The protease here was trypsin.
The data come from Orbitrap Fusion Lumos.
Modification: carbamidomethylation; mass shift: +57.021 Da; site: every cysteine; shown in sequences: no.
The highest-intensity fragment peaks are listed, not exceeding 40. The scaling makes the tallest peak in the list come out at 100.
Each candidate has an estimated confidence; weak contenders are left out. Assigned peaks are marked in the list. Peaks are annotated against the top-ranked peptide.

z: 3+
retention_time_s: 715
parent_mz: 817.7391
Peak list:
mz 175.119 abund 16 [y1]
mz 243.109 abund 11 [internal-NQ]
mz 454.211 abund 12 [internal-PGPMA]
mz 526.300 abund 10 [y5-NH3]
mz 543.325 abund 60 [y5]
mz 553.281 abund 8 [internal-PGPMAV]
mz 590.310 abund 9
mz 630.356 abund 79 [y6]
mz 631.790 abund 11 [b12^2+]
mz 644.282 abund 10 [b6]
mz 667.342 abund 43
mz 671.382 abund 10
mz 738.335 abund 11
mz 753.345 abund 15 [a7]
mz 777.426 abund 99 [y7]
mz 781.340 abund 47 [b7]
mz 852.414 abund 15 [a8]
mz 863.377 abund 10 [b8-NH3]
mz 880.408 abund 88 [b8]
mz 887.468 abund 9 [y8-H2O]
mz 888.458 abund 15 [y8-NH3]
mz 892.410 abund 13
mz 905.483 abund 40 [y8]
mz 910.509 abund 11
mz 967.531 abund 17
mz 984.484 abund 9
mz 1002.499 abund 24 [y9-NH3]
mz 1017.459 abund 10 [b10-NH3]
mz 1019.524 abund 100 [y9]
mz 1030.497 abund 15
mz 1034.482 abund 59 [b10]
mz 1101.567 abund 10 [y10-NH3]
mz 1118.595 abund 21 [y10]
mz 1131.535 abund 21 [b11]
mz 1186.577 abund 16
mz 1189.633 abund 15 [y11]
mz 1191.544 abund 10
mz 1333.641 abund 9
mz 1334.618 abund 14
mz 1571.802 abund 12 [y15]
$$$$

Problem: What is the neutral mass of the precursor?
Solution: Neutral mass = 3 × (m/z − 1.00728) = 2450.195 Da.

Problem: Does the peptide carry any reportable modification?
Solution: Modifications to report: none.

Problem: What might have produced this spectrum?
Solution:
  AANCNLHVPGPMAVNQFSPSLAR | secure, 99%

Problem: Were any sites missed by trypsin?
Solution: No missed cleavages.